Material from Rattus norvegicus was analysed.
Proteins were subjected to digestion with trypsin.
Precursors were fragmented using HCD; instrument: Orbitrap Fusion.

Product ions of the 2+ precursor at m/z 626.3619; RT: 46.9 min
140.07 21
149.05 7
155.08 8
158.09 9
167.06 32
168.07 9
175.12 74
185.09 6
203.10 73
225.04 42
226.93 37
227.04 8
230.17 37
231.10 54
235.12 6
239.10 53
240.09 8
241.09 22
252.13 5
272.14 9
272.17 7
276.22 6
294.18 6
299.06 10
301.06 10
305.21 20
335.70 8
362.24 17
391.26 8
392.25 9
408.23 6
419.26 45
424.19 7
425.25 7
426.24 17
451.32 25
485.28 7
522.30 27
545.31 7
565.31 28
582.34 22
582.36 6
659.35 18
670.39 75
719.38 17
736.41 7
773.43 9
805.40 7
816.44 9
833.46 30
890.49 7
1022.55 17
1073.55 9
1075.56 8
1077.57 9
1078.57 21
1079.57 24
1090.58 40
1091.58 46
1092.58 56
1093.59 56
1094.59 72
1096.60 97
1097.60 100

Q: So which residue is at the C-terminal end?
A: It is arginine (R).

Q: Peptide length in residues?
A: 10 residues in total.

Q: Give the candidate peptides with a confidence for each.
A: [TMTpro]-GGPPGPPVNR (0.99)

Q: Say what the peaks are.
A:
175.12	y(1)
485.28	y(4)
582.34	y(5)
736.41	y(7)
833.46	y(8)
890.49	y(9)
362.24	b(1)
419.26	b(2)
670.39	b(5)
158.09	y(1)-NH3
272.14	y(2)-NH3
565.31	y(5)-NH3
719.38	y(7)-NH3
816.44	y(8)-NH3
391.26	a(2)
252.13	internal GPP
294.18	internal PPV
408.23	internal PPVN
545.31	internal PPGPPV
305.21	whole tag